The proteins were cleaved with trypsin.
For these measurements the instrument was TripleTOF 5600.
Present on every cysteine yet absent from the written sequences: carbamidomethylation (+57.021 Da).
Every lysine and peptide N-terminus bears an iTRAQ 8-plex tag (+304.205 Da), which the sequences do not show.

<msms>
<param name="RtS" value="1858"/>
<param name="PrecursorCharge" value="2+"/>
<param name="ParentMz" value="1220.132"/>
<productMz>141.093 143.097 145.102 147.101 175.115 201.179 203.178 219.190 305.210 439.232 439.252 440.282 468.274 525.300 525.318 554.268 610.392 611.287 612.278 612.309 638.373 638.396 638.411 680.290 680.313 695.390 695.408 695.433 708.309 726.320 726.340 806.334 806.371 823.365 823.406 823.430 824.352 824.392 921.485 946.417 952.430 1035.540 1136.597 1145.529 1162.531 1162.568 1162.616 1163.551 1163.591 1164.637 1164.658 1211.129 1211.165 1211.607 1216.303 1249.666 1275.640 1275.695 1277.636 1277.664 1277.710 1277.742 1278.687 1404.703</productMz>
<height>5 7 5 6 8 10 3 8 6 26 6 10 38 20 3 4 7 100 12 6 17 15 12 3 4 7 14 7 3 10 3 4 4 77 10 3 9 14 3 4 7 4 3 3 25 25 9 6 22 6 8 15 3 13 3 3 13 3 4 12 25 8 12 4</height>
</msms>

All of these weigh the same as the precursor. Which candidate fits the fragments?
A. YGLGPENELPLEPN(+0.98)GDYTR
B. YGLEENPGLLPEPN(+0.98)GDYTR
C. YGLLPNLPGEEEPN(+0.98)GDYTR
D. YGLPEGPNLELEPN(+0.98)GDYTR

The answer is YGLGPENELPLEPN(+0.98)GDYTR, option A. Matches (b and y ions) = 13 for A, 9 for B, 6 for C and 7 for D.

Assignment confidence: 0.99
Annotation: 439.232: y3, 440.282: a1, 468.274: b1, 525.300: b2, 554.268: y4, 610.392: a3, 611.287: y5, 638.373: b3, 695.408: b4, 708.309: y6-H2O, 726.320: y6, 806.334: y7-NH3, 823.365: y7, 824.392: y14++, 921.485: b6, 1035.540: b7, 1145.529: y10-NH3, 1162.531: y10, 1211.607: precursor-NH3++, 1275.640: y11, 1277.664: b9